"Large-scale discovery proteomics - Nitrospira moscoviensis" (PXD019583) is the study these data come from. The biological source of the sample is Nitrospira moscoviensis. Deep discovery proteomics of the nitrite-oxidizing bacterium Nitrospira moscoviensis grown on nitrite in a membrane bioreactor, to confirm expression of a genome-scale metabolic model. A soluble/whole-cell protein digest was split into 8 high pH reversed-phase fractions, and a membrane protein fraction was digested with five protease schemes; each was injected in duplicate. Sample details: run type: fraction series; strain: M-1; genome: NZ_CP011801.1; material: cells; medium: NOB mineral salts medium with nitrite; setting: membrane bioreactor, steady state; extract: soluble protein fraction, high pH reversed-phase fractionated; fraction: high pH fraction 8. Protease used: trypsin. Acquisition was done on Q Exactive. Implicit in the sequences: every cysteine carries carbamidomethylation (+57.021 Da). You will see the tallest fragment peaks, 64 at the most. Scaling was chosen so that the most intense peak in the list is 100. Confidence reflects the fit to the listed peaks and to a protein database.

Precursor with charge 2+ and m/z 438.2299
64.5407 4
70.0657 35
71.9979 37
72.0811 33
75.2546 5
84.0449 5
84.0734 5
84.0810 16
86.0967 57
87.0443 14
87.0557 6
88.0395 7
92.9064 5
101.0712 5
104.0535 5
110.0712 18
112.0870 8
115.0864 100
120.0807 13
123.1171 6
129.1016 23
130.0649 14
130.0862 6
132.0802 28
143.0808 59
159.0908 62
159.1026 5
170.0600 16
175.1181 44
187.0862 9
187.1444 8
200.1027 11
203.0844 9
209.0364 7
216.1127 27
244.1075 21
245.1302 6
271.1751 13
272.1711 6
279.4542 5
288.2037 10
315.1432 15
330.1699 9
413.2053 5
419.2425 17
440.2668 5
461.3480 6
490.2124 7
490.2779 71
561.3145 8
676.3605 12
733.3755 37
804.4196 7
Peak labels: y1 +R (175.1181); y2 +I (288.2037); y3 +M (419.2425); y4 +A (490.2779); y5 +W (676.3605); y6 +G (733.3755); y7 +A (804.4196); b2 +AA (143.0808); b3 +G (200.1027); y2-17 (271.1751); y5-17^2+ (330.1699); a2 (115.0864); internal AM (203.0844); internal GW-28 (216.1127); internal GW (244.1075); internal MI (245.1302); internal AGW (315.1432); immonium L/I (86.0967); immonium M (104.0535); immonium R-17 (112.0870); immonium W (159.0908)
Peptide call: AAGWAMIR
Probability correct: 99%
Modifications: none
Theoretical neutral mass: 874.4483 Da
Matched intensity: 62%
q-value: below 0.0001
From protein: Putative nitrate ABC transporter, nitrate binding protein NrtA (NITMOv2_1271, A0A0K2GA00)
Organism: Nitrospira moscoviensis
Residues whose order the peaks leave open: none